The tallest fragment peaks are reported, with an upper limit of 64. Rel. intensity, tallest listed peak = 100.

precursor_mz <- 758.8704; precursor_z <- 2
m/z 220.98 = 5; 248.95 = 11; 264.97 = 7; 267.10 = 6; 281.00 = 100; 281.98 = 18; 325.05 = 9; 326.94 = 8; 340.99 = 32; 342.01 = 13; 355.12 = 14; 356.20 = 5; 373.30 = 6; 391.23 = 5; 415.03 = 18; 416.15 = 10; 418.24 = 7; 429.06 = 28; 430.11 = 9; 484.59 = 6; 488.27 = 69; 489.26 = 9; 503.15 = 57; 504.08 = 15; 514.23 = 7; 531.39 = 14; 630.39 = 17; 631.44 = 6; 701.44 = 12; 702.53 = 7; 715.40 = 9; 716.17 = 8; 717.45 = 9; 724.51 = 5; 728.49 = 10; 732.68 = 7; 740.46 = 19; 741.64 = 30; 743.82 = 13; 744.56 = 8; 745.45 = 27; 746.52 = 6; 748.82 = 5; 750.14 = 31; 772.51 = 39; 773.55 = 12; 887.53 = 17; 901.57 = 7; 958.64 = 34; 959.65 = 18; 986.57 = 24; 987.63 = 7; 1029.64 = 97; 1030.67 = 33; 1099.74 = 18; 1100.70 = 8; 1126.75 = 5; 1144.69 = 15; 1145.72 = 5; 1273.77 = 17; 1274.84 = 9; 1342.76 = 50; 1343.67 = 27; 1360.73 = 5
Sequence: SREDAGEAAVLGADR
Conf.: secure
Other contenders: -
PTMs: none | Elemental formula: C60H101N21O25 | Error: -1.0 ppm | Share of listed intensity explained: 59% | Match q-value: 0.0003 | Source protein: LPXTG-motif cell wall anchor domain-containing protein (SAMN02745229_03947, A0A1M6FNZ2) | Position in protein: 42-56 | Species: Butyrivibrio fibrisolvens | Observed mass: 1515.726 Da | Residues the ladder does not order: G12-D14
Explained peaks:
| m/z | ion |
|---|---|
| 418.24 | y4 |
| 531.39 | y5 |
| 630.39 | y6 |
| 701.44 | y7 |
| 772.51 | y8 |
| 901.57 | y9 |
| 958.64 | y10 |
| 1029.64 | y11 |
| 1144.69 | y12 |
| 1273.77 | y13 |
| 715.40 | y14^2 |
| 373.30 | b3 |
| 488.27 | b4 |
| 745.45 | b7 |
| 887.53 | b9 |
| 986.57 | b10 |
| 1099.74 | b11 |
| 1342.76 | b14 |
| 1126.75 | y12-H2O |
| 728.49 | b7-NH3 |
| 717.45 | a7 |
| 750.14 | parent-H2O^2 |
| 489.26 | b4 13C |
| 631.44 | y6 13C |
| 702.53 | y7 13C |
| 746.52 | b7 13C |
| 773.55 | y8 13C |
| 959.65 | y10 13C |
| 987.63 | b10 13C |
| 1030.67 | y11 13C |
| 1100.70 | b11 13C |
| 1145.72 | y12 13C |
| 1274.84 | y13 13C |
| 1343.67 | b14 13C |

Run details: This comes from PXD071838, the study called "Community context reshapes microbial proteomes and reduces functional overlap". Proteolysis: trypsin. Fragmentation was done with CID. Fragments were measured at unit resolution, so match them within 0.5 m/z.